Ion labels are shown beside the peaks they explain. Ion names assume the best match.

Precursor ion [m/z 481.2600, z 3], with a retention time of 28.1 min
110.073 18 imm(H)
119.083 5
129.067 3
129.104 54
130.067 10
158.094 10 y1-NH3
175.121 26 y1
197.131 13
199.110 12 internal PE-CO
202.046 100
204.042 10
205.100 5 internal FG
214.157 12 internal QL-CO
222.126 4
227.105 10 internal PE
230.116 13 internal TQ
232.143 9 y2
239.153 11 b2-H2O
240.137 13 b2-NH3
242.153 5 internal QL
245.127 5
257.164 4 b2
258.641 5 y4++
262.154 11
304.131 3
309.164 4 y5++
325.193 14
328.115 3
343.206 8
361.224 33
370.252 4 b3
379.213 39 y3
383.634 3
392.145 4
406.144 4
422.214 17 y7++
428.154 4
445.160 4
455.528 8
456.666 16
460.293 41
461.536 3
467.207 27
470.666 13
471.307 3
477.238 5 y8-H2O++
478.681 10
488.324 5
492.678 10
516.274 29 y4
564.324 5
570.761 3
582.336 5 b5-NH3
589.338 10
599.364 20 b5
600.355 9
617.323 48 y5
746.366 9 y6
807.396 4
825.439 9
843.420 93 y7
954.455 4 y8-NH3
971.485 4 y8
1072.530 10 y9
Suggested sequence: KQLTQPETHFGR [0.99]
PTMs: none | Formula: C63H100N20O19 | Monoisotopic mass: 1440.7474 Da | Cleavages seen: 10 of 11 | Observed mass: 1440.758 Da | Residues whose order the peaks leave open: K1-Q2

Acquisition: The sample was taken from Homo sapiens. MS2 fragmentation method: HCD.